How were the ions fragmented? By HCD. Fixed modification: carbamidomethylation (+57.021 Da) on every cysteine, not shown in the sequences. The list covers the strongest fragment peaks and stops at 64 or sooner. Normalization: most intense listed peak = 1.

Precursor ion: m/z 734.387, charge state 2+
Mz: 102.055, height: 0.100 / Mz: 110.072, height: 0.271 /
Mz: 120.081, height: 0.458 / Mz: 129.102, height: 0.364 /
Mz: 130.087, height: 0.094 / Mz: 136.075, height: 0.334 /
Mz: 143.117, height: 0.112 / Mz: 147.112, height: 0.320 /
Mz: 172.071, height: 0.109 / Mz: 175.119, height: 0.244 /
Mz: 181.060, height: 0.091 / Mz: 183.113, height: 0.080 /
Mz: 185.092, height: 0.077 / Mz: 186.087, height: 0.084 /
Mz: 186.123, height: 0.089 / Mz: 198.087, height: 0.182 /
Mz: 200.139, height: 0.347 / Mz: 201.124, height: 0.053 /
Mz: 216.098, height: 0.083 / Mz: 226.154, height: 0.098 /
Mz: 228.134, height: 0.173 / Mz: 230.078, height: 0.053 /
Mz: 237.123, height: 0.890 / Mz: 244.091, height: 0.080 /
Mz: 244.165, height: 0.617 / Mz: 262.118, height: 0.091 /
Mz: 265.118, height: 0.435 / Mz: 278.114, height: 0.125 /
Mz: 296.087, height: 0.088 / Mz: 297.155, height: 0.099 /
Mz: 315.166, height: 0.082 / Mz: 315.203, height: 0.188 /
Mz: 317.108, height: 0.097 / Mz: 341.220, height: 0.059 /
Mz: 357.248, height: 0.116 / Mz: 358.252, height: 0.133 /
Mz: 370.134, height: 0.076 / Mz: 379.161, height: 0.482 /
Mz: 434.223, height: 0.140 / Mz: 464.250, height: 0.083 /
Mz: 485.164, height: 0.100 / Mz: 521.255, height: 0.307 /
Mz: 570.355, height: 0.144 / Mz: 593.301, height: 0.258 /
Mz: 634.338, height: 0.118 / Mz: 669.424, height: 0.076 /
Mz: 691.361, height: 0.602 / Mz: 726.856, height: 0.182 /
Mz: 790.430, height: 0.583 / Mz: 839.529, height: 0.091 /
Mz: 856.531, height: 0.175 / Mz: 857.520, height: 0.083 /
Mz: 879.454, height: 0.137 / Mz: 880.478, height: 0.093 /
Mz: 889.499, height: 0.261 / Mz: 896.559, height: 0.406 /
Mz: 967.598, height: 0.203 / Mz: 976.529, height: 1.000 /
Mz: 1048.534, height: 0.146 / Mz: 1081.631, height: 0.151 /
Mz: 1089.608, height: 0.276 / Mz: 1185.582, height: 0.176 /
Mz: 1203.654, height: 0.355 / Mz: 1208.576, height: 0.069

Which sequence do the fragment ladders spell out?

The 2+ precursor at m/z 734.387 corresponds to a neutral mass of 1466.759 Da.

y series read C-terminus first; origin at water plus a proton (19.018):
y1 147.112: +128.094 = K
y ion 434.223: +287.111 = maybe T + W; order not shown
y ion 521.255: +87.032 = S
y ion 634.338: +113.083 = L/I
y ion 691.361: +57.023 = G
y ion 790.430: +99.069 = V
y ion 889.499: +99.069 = V
y ion 976.529: +87.030 = S
y ion 1089.608: +113.079 = L/I
y ion 1203.654: +114.046 = N
How far from the last y ion to MH+? 264.11 = maybe T + Y; order not shown

b series, reading in from the N-terminus, initial value a proton (1.007):
b2 265.118: +264.111 = maybe T + Y; order not shown
b3 379.161: +114.043 = N

So far the sequence reads [gap 264.111]NLSVVGLS[gap 287.111]K, with masses in place of the unread parts. Any L could be I.

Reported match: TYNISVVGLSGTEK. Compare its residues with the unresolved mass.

264.111 = TY (calculated 264.111)
287.111 = GTE (calculated 287.112)
Calculated mass 1466.762 Da; observed 1466.759 Da.

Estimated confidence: 99%
Assigned peaks:
- y(1)+, 147.112
- y(4)+, 434.223
- y(5)+, 521.255
- y(6)+, 634.338
- y(7)+, 691.361
- y(8)+, 790.430
- y(9)+, 889.499
- y(10)+, 976.529
- y(11)+, 1089.608
- y(12)+, 1203.654
- b(2)+, 265.118
- b(3)+, 379.161
- y(1)-H2O+, 129.102
- y(1)-NH3+, 130.087
- a(2)+, 237.123
- internal IS-H2O, 183.113
- internal NI-CO, 200.139
- internal IS, 201.124
- internal NI, 228.134
- internal YN, 278.114
- internal NIS-H2O, 297.155
- internal NIS, 315.166
- imm E, 102.055
- imm Y, 136.075